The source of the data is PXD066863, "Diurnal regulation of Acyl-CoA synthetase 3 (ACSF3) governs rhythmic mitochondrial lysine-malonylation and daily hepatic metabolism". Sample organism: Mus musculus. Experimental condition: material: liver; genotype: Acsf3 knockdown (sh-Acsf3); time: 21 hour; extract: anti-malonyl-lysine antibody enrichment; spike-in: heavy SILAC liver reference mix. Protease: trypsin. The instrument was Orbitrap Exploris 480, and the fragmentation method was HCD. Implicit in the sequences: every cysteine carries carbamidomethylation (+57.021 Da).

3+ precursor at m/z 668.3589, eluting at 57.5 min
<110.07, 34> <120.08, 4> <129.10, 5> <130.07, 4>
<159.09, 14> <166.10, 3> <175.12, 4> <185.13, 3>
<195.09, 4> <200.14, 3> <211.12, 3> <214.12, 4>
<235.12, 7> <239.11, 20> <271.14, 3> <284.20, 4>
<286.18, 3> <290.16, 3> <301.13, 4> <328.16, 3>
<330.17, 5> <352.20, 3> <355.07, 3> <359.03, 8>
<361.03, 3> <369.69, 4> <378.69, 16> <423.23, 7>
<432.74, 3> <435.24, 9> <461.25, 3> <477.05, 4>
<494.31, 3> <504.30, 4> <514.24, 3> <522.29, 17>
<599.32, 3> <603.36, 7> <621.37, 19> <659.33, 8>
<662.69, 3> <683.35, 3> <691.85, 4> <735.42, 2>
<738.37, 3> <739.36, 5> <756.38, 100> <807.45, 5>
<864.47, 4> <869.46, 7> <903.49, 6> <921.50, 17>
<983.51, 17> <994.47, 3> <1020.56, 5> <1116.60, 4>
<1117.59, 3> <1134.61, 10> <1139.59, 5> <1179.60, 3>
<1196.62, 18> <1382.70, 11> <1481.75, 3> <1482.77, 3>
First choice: HTIAVVWGGVNIPHSPYR
P(correct): 99%
PTMs: none | Chemical formula: C93H139N27O23 | Bonds covered: 13 of 17 | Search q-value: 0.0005 | Protein: Filamin-B (Flnb, Q80X90) | Residues: 716-733 | Species: Mus musculus
Fragment annotation:
110.07,imm H
159.09,imm W
175.12,y1
185.13,int. IA
211.12,a2
214.12,int. VN
235.12,int. PH
239.11,b2
271.14,int. GVN
284.20,int. IAV
301.13,int. WGG
330.17,y5++
352.20,b3
369.69,y6-H2O++
378.69,y6++
423.23,b4
432.74,b8++
435.24,y3
461.25,b9++
504.30,b5-H2O
603.36,b6-H2O
621.37,b6
659.33,y5
662.69,precursor-NH3+++
683.35,y12-NH3++
691.85,y12++
738.37,y6-H2O
739.36,y6-NH3
756.38,y6
807.45,b7
864.47,b8
869.46,y7
903.49,b9-H2O
921.50,b9
983.51,y8
1020.56,b10
1116.60,b11-H2O
1117.59,b11-NH3
1134.61,b11
1139.59,y10
1179.60,y11-NH3
1196.62,y11
1382.70,y12